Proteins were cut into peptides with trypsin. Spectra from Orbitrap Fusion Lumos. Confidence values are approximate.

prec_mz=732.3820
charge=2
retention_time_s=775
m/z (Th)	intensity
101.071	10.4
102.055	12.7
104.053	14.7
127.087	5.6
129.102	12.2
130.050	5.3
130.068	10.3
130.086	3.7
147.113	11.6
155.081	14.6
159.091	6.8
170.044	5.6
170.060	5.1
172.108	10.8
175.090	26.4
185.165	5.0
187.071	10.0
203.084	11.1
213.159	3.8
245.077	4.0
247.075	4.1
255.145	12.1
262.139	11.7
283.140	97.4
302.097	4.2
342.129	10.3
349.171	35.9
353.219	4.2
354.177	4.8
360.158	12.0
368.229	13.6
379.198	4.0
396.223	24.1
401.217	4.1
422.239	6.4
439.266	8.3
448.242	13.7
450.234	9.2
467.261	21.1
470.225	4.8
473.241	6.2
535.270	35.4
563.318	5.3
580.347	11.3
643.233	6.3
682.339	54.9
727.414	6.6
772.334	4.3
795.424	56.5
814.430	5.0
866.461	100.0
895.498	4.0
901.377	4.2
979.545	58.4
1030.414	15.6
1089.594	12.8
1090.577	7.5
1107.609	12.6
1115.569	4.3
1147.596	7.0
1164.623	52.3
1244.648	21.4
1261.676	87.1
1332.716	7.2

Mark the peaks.
y1 147.113, y2 262.139, y3 349.171, y4 448.242, y5 535.270, y6 682.339, y7 795.424, y8 866.461, y9 979.545, y10 1107.609, y11 1164.623, y12 1261.676, y13 1332.716, b2 203.084, y1-H2O 129.102, y1-NH3 130.086, y10-H2O 1089.594, y10-NH3 1090.577, y11-NH3 1147.596, y12-NH3 1244.648, a2 175.090, internal PG-CO 127.087, internal PG 155.081, internal PGQ 283.140, internal APGQ 354.177, internal PGQL 396.223, internal PGQLA 467.261, internal PGQLAL 580.347, immonium Q 101.071, immonium M 104.053

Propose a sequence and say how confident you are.
MAPGQLALFSVSDK (prob. 0.99)

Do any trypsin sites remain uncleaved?
No.

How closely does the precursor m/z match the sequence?
Calculation gives m/z 732.3818, hence an error of +0.3 ppm.

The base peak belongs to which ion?
m/z 866.461 is identified as y8, representing the last 8 residues (ALFSVSDK), charge 1+.

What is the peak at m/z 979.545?
Ion: y9. m/z: 979.545. Corresponds to the last 9 residues (LALFSVSDK), charge 1+.